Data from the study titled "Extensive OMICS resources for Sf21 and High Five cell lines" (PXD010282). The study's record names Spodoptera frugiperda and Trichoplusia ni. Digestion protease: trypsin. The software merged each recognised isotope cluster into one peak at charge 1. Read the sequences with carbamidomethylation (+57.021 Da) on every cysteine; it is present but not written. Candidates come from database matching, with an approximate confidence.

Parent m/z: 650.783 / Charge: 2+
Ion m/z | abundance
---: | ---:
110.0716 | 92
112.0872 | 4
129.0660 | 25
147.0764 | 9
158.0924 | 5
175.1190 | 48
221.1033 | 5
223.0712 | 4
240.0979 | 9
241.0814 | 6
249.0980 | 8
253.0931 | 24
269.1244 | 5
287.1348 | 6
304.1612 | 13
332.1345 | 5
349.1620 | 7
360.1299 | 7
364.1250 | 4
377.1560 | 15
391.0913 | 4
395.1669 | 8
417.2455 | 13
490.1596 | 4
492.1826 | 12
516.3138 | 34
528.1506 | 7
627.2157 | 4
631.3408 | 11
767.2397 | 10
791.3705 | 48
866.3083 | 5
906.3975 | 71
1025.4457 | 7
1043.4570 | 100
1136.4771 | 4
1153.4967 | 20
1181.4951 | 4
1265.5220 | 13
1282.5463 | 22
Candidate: EQHDCDVIER (99%)
Chemical formula: C51H81N17O21S
Calculated mass: 1299.5514 Da
Matched intensity: 82%
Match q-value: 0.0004
Measured neutral mass: 1299.551 Da
Stretches of unproven order: E1-Q2
Matched peaks: {"y8": 1043.46, "immonium H": 110.07, "y7": 906.40, "y1": 175.12, "y6": 791.37, "y4": 516.31, "internal HD": 253.09, "y9-H2O": 1153.50, "b3-H2O": 377.16, "y3": 417.25, "y2": 304.16, "b4-H2O": 492.18, "y5": 631.34, "b6-H2O": 767.24, "b2-H2O": 240.10, "b3": 395.17, "y8-H2O": 1025.45, "internal HDCD": 528.15, "b2-NH3": 241.08, "y2-NH3": 287.13, "b7-H2O": 866.31, "y1-NH3": 158.09, "internal DCD": 391.09, "internal DCDV": 490.16, "immonium R-NH3": 112.09}